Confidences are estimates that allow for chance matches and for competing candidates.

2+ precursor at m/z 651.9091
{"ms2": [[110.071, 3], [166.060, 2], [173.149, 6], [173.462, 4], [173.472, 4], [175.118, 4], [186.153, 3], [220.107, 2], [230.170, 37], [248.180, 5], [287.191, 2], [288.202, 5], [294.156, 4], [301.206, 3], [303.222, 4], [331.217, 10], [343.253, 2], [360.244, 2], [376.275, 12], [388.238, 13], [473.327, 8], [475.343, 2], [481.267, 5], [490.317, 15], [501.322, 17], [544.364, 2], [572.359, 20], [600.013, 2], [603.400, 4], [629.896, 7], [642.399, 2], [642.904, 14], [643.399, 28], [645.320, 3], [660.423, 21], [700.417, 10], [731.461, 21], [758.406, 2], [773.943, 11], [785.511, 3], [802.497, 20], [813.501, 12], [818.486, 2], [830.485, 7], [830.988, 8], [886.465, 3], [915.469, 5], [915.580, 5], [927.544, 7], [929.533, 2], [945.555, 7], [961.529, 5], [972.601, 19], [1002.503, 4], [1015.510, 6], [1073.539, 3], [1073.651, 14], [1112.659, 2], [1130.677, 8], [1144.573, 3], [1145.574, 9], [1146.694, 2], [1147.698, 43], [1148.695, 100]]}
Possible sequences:
1. (tmt)-TGLAAGINK(tmt) 99%
Calculated monoisotopic mass: 1301.8073 Da
Error: -2.8 ppm
Bonds covered: 8 of 8
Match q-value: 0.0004
Protein match: 60S ribosomal protein L36 (CTHT_0066200, G0SGG0)
Location: 11-19
Species: Chaetomium thermophilum
Order not fixed by the main ion series: none
Labelled peaks: 230.170 whole tag, 643.399 b5, 660.423 y4, 731.461 y5, 572.359 b4, 802.497 y6, 972.601 y8, 501.322 b3, 490.317 y2, 642.904 parent-H2O++, 388.238 b2, 813.501 b7, 376.275 y1, 700.417 b6, 331.217 b1, 473.327 a3, 927.544 b8, 915.580 y7, 603.400 y3, 303.222 a1, 785.511 a7, 544.364 a4, 360.244 a2

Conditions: Sample source (organism): Thermochaetoides thermophila. The sample: strain: CGMCC 3.17990; material: mycelium; medium: CCM medium; time: 3 days growth; temperature: 30, 50 and 55 °C mixed in one TMT set; fraction: 2. The protein sample was treated with trypsin for digestion. Acquisition details: instrument Q Exactive Plus, fragmentation HCD.